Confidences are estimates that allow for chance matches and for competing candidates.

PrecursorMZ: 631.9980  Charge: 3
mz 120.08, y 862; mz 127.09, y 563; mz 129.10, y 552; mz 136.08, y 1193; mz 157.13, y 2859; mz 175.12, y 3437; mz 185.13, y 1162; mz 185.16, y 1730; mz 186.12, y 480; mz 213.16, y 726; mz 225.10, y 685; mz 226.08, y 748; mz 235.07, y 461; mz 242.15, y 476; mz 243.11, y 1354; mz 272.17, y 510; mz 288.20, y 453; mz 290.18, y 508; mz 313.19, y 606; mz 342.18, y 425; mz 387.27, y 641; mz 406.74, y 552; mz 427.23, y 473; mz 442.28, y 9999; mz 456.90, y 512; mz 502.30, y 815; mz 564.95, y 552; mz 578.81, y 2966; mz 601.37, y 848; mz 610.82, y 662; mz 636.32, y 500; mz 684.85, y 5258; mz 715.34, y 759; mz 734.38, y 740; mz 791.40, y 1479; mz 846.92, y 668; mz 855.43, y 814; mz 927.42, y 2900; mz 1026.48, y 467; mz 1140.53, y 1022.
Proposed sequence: ALQNVPDNTEVRDPAVR
Reliability: very high
Not ruled out: none found
Theoretical neutral mass: 1892.9704 Da; Mass error: +0.9 ppm; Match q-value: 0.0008; Source protein: Uncharacterized protein (PTSG_10041, F2UPC1); Position in protein: 162-178; Organism: Salpingoeca rosetta; Observed mass: 1892.972 Da
Ions assigned: 157.13 = a2; 175.12 = y1; 185.13 = b2; 242.15 = int(LQ); 243.11 = int(QN); 313.19 = b3; 342.18 = int(QNV); 406.74 = y7²⁺; 427.23 = b4; 442.28 = y4; 578.81 = y10²⁺; 636.32 = y11²⁺; 684.85 = y12²⁺; 734.38 = y13²⁺; 791.40 = y14²⁺; 846.92 = y15-NH3²⁺; 855.43 = y15²⁺

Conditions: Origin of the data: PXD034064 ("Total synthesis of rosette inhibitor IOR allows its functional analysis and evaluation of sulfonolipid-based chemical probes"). Enzyme: trypsin.